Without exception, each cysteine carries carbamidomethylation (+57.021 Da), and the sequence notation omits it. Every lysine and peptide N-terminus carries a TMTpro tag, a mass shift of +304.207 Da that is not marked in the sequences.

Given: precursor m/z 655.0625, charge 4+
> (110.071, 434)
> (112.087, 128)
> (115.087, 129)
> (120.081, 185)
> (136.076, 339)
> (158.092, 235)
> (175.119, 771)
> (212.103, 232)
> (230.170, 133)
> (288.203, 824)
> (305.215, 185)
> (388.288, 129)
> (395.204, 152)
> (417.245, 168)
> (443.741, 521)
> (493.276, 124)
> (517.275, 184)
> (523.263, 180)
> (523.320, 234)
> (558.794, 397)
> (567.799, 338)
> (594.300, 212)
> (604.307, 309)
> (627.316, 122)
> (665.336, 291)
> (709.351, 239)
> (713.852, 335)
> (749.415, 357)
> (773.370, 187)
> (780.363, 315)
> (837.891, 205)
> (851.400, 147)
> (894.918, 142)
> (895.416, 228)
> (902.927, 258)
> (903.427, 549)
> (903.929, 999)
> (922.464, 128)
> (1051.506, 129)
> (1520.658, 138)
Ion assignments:
175.119 → y1+ +R
395.204 → y3+ +GY
523.263 → y4+ +Q
594.300 → y5+ +A
665.336 → y6+ +A
780.363 → y7+ +D
851.400 → y8+ +A
523.320 → b2+ +AF
749.415 → b4+ +PE
443.741 → b5++ +H
517.275 → b6++ +F
567.799 → b7++ +T
713.852 → b9++ +YE
158.092 → y1-NH3+
558.794 → b7-H2O++
212.103 → int(PN)
110.071 → Imm-H
112.087 → Imm-R-NH3
120.081 → Imm-F
136.076 → Imm-Y
305.215 → tag ion
Rank 1: AFPEHFTYEPNEADAAQGYR, 99%
Calculated mass: 2616.2206 Da; Precursor error: +0.1 ppm; Intensity explained: 55%; Cleavages seen: 13 of 19; From protein: Glycogen [starch] synthase, muscle (GYS1, P13807); Residues: 616-635; Species: Homo sapiens

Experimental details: This one is from Homo sapiens. Proteins were digested with trypsin. Data were collected with HCD fragmentation on Orbitrap Exploris 480.